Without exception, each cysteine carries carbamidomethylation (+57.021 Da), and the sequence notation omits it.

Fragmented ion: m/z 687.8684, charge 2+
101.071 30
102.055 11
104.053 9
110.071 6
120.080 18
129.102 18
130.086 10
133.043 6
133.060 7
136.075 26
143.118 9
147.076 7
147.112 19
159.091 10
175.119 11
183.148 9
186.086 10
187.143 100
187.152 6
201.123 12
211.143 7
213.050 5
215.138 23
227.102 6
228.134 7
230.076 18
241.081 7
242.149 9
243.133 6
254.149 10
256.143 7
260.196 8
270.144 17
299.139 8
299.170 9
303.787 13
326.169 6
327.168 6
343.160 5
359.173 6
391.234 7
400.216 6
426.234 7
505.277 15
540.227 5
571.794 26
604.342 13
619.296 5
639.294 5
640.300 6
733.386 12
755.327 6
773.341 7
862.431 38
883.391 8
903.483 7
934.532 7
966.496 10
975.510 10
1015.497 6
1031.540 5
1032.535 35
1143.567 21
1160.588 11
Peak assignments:
  147.112 y1 +K
  260.196 y2 +I
  391.234 y3 +M
  505.277 y4 +N
  604.342 y5 +V
  733.386 y6 +E
  862.431 y7 +E
  975.510 y8 +I
  1032.535 y9 +G
  1160.588 y10 +Q
  215.138 b2 +TI
  400.216 b4 +QG
  129.102 y1-H2O
  130.086 y1-NH3
  1015.497 y9-NH3
  1143.567 y10-NH3
  571.794 y10-H2O 2+
  326.169 b3-NH3
  966.496 b9-H2O
  187.143 a2
  186.086 int QG
  242.149 int IQ
  243.133 int IE
  299.170 int IQG
  343.160 int EVN
  359.173 int NMI
  101.071 imm Q
  102.055 imm E
  104.053 imm M
First choice: TIQGIEEVNMIK 0.99
PTMs: none; Chemical formula: C59H103N15O20S; Precursor error: -0.1 ppm; Explained intensity: 61%; Backbone bonds with an ion: 10 of 11; Protein: Transcription factor BTF3 (LOC116303855, A0A6P8ISQ4); Protein positions: 50-61; Precursor neutral mass: 1373.722 Da

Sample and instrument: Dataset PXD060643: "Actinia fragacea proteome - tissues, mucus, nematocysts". Sample origin: Actinia fragacea. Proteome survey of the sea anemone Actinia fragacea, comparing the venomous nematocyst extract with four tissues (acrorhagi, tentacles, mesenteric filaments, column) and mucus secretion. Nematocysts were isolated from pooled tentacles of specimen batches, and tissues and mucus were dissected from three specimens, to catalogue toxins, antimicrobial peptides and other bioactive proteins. The proteins had been digested by trypsin. Measured on Q Exactive HF (HCD).